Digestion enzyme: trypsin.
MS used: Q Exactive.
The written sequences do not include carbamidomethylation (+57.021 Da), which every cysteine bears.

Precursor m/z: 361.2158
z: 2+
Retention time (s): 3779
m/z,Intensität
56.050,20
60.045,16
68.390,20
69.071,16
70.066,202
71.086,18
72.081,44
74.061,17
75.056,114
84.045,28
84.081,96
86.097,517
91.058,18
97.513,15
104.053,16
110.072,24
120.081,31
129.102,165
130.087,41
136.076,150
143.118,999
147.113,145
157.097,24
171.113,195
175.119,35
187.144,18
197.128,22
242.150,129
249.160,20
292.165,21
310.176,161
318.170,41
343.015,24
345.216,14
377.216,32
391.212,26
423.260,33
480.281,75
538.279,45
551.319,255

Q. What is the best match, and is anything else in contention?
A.
1. GIAGLYK, 0.99

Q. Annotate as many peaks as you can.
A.
147.113  y1
310.176  y2
423.260  y3
480.281  y4
551.319  y5
171.113  b2
242.150  b3
129.102  y1-18
130.087  y1-17
292.165  y2-18
143.118  a2
84.081  K-17 immonium
86.097  L/I immonium
136.076  Y immonium

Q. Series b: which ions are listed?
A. b2 and b3.

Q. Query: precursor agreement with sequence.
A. The m/z calculates to 361.2158, so the error is 0.0 ppm.